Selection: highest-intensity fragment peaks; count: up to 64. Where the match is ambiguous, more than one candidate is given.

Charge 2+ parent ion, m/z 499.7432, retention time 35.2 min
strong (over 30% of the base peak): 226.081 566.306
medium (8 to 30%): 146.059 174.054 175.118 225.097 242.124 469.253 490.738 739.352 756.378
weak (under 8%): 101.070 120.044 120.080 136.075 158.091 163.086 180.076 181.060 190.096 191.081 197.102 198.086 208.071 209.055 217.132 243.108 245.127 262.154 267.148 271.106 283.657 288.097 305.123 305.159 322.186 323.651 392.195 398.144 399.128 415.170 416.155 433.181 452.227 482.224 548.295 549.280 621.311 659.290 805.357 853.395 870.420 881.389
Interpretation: QNW[+3.9949]PFFR [fairly confident, 90%]
Mods: oxidation to kynurenine on W3 | Theoretical neutral mass: 997.4770 Da | Precursor error: -5.2 ppm | Explained intensity: 74% | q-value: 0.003 | Precursor neutral mass: 997.472 Da | Stretches of unproven order: none
Interpreted peaks: 101.070 = a1, 120.080 = imm(F), 158.091 = y1-NH3, 175.118 = y1, 217.132 = PF-CO internal, 225.097 = b2-H2O, 226.081 = b2-NH3, 243.108 = b2, 245.127 = PF internal, 283.657 = y4²⁺, 305.123 = NW[+3.9949] internal, 305.159 = y2-NH3, 322.186 = y2, 392.195 = PFF internal, 415.170 = b3-H2O, 416.155 = b3-NH3, 433.181 = b3, 452.227 = y3-NH3, 469.253 = y3, 490.738 = p-H2O²⁺, 548.295 = y4-H2O, 549.280 = y4-NH3, 566.306 = y4, 659.290 = b5-H2O, 739.352 = y5-NH3, 756.378 = y5, 853.395 = y6-NH3, 870.420 = y6

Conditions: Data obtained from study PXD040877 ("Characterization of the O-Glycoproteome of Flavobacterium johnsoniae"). Sample from Flavobacterium johnsoniae UW101. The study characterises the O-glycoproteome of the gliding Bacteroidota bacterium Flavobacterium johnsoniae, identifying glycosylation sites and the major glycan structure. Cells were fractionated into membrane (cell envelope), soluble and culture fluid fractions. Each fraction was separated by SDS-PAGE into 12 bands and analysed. Conditions of this sample: strain: UW101; material: soluble fraction; extract: SDS-PAGE gel bands, trypsin digest. Protease used: trypsin. Instrument = Orbitrap Fusion Lumos.